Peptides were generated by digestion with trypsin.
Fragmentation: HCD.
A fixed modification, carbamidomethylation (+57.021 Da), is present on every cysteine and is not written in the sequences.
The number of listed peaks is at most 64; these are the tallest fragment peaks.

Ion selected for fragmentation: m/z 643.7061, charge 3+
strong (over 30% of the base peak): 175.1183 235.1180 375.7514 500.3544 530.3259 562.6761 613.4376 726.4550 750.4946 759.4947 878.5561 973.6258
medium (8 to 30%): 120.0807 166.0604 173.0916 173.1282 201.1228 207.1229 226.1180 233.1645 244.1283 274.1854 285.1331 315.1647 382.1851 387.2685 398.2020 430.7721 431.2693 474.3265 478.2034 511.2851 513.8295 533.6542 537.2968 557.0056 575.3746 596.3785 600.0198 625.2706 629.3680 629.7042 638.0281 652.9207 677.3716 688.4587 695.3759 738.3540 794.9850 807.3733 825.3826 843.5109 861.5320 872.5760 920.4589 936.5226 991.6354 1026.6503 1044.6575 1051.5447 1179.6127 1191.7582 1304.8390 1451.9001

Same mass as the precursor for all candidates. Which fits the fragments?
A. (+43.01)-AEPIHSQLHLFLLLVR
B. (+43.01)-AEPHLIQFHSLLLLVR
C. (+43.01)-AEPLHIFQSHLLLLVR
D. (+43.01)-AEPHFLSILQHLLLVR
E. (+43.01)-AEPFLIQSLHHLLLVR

Chosen: D ((+43.01)-AEPHFLSILQHLLLVR). b and y ions matched to peaks: 7 for A, 10 for B, 7 for C, 23 for D and 10 for E.

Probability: 0.99
Ion assignments:
m/z 613.4376: y5
m/z 750.4946: y6
m/z 500.3544: y4
m/z 235.1180: internal PH
m/z 562.6761: y14³⁺
m/z 878.5561: y7
m/z 726.4550: y12²⁺
m/z 375.7514: y6²⁺
m/z 530.3259: y13³⁺
m/z 175.1183: y1
m/z 991.6354: y8
m/z 920.4589: b8-H2O
m/z 794.9850: y13²⁺
m/z 652.9207: y11²⁺
m/z 1191.7582: y10
m/z 387.2685: y3
m/z 825.3826: b7
m/z 807.3733: b7-H2O
m/z 843.5109: y14²⁺
m/z 207.1229: internal PH-CO
m/z 596.3785: y10²⁺
m/z 1304.8390: y11
m/z 625.2706: b5
m/z 1451.9001: y12
m/z 431.2693: y7-NH3²⁺
m/z 1179.6127: b10
m/z 738.3540: b6
m/z 1051.5447: b9
m/z 478.2034: b4
m/z 285.1331: internal HF
m/z 382.1851: internal PHF
m/z 173.1282: internal LS-CO
m/z 638.0281: p-NH3³⁺
m/z 201.1228: internal LS
m/z 861.5320: y7-NH3
m/z 120.0807: Imm-F
m/z 274.1854: y2